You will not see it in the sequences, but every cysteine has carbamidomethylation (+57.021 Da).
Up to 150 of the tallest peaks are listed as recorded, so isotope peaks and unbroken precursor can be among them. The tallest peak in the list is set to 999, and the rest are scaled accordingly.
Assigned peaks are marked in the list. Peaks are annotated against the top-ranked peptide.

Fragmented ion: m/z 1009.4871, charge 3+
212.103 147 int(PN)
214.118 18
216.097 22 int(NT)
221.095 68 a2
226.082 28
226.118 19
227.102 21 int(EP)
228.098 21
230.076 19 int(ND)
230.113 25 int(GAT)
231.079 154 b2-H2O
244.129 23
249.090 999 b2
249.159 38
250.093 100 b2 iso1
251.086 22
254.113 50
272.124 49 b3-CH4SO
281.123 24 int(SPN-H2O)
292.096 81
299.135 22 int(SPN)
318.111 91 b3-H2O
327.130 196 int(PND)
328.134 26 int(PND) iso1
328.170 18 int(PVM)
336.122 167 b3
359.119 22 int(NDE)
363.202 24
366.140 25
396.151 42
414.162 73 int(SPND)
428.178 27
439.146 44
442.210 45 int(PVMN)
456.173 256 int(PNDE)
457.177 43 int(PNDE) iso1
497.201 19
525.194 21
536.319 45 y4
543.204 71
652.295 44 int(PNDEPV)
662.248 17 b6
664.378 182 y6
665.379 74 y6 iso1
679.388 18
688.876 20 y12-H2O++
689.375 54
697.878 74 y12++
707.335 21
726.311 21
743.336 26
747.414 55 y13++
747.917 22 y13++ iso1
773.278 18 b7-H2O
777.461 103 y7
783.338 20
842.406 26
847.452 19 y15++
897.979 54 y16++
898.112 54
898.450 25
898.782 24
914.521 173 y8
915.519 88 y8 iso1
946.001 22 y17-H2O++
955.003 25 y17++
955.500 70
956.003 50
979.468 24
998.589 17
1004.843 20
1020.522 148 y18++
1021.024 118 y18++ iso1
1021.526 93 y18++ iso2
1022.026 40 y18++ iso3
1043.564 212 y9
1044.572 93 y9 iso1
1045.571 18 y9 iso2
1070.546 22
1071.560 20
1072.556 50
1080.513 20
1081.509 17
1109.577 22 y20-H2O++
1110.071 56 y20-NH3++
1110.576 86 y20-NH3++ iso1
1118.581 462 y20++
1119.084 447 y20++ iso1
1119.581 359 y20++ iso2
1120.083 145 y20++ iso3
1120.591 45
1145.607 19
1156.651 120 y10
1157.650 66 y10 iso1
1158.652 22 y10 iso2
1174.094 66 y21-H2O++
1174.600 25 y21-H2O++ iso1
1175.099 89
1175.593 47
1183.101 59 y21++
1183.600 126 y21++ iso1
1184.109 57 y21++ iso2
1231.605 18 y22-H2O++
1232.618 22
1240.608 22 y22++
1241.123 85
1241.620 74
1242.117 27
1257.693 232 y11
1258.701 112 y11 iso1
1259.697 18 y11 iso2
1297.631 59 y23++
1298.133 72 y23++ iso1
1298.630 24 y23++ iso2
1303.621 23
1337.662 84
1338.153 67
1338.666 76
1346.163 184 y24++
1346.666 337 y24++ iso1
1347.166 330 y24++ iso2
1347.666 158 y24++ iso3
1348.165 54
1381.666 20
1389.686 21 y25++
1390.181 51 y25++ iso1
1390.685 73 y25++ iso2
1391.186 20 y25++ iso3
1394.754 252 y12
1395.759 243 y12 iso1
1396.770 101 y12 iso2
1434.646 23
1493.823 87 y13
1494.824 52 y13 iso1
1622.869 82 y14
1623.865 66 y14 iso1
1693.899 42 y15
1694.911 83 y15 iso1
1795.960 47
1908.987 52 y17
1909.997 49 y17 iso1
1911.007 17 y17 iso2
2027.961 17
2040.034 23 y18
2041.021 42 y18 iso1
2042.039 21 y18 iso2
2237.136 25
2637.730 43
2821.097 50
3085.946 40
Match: M(+15.99)TSPNDEPVMNTAEVHTIEHLGATFLR (99%)
Mass error: +4.0 ppm | Explained intensity: 81% | From protein: S-ribosylhomocysteine lyase (luxS, C7GD57) | Position in protein: 38-64 | Observed mass: 3025.439 Da | Order taken from the database: M1-T2, P8-V9, G22-A23, T24-R27

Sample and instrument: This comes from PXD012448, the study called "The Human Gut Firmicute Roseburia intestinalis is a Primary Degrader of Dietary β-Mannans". The sample material stems from Roseburia intestinalis L1-82. The study asks how the gut Firmicute Roseburia intestinalis degrades dietary β-mannans. Cultures grown on YCFA with glucose or acetylated galactoglucomannan (AcGGM) as sole carbon source were compared by label-free proteomics of gel-fractionated proteins. Mid-exponential cultures; bead-beating lysis, TCA precipitation, SDS-PAGE cut into five slices, in-gel tryptic digestion, C18 ZipTip desalting; nanoLC-MS/MS on Q Exactive; MaxQuant label-free quantification. Sample conditions: strain: L1-82; genome: PRJNA30005; medium: YCFA with 0.5% acetylated galactoglucomannan; time: mid-exponential phase. The digestion used trypsin. The peptide ions were fragmented by HCD; the mass spectrometer was Q Exactive.